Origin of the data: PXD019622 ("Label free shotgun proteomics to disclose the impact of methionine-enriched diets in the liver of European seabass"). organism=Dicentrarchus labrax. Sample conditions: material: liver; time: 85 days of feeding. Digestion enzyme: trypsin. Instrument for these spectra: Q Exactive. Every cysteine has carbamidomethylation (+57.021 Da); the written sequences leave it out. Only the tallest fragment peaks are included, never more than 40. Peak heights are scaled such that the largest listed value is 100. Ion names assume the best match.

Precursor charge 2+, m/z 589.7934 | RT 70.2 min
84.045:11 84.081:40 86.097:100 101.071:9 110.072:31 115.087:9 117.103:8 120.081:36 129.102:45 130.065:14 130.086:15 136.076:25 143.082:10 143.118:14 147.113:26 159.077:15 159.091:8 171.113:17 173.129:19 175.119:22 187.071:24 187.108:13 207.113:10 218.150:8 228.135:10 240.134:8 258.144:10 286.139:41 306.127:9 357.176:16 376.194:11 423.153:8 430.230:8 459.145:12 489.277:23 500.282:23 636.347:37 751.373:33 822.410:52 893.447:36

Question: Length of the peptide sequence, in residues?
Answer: Residue count: 11.

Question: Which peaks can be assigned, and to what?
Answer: y1+ at 175.119 | y3+ at 376.194 | y4+ at 489.277 | y5+ at 636.347 | y6+ at 751.373 | y7+ at 822.410 | y8+ at 893.447 | b2+ at 187.071 | b3+ at 286.139 | b4+ at 357.176 | a2+ at 159.077 | a3+ at 258.144 | int. AA-CO at 115.087 | int. AA at 143.082 | int. VA-CO at 143.118 | int. VA at 171.113 | int. IN at 228.135 | Imm-L/I at 86.097 | Imm-F at 120.081

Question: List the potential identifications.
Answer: ADVAADFINSR (near certain)

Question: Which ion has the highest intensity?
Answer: What appears at m/z 86.097 is Imm-L/I, namely the immonium ion of leucine or isoleucine.

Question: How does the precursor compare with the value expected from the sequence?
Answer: Theory gives m/z 589.7937; the error is then -0.4 ppm.